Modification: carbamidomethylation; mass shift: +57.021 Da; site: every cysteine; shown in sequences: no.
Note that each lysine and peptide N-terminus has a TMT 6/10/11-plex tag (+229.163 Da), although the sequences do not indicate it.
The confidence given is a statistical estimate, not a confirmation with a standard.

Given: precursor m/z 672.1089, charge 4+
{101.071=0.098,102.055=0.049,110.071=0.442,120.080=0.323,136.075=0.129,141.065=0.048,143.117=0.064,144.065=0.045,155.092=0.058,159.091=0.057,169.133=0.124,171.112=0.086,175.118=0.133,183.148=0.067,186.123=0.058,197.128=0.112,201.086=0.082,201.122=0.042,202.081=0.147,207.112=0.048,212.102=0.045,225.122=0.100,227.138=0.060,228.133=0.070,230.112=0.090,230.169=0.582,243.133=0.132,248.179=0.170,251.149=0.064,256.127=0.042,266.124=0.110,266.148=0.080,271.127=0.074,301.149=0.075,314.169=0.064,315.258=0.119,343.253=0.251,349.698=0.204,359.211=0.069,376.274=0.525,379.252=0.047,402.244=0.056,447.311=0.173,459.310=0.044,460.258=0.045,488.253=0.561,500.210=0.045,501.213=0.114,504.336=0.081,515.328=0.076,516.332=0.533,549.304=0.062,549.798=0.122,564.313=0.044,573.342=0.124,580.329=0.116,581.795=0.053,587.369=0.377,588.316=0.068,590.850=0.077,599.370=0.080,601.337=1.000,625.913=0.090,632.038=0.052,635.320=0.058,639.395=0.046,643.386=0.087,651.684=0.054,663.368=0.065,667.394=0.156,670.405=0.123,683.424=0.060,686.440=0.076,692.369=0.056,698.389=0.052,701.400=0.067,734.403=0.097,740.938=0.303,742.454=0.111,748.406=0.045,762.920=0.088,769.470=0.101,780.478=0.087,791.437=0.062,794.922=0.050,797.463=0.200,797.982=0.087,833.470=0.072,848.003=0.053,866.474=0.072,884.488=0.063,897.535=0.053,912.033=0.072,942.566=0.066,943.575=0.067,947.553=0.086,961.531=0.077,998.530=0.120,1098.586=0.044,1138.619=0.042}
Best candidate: EEIPVSNVAELLHQVAM[Oxidation]GM[Oxidation]K
Probability: 99%
Other possibilities: nothing close
PTMs: oxidation on M17 and oxidation on M19 | Chemical formula: C111[13C]8H199N27[15N]2O36S2 | Monoisotopic mass: 2684.4283 Da | Mass error: -8.1 ppm | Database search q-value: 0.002 | Protein: Tyrosine-protein kinase ZAP-70 (Zap70, P43404) | Residues: 430-449 | Observed mass: 2684.406 Da | Order taken from the database: A9-L12, H13-M17, G18-M19
Fragment assignments:
y1 +K: 376.274
y3 +GM[Oxidation]: 580.329
y8 2+: 581.795
y12 2+: 794.922
b1 +E: 359.211
b2 +E: 488.253
b3 +I: 601.337
b4 +P: 698.389
b5 +V: 797.463
b6 +S: 884.488
b7 +N: 998.530
y2-CH4SO: 459.310
y3-CH4SO: 516.332
y4-CH4SO: 663.368
y5-CH4SO: 734.403
y6-CH4SO: 833.470
y7-CH4SO: 961.531
y8-CH4SO: 1098.586
y8-CH4SO 2+: 549.798
y12-CH4SO 2+: 762.920
b6-H2O: 866.474
a2: 460.258
a3: 573.342
int. VSN: 301.149
int. AEL: 314.169
Q immonium: 101.071
E immonium: 102.055
H immonium: 110.071
tag ion: 230.169

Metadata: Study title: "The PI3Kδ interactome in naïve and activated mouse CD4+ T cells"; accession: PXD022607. Sample from Mus musculus. Sample details: material: CD4+ T cell blasts; extract: streptavidin affinity purification; mixed: p110δ-AviTag vs control pull-down, unstimulated vs TCR-stimulated. The digest was prepared with trypsin. Mass spectrometer Q Exactive Plus, fragmentation HCD.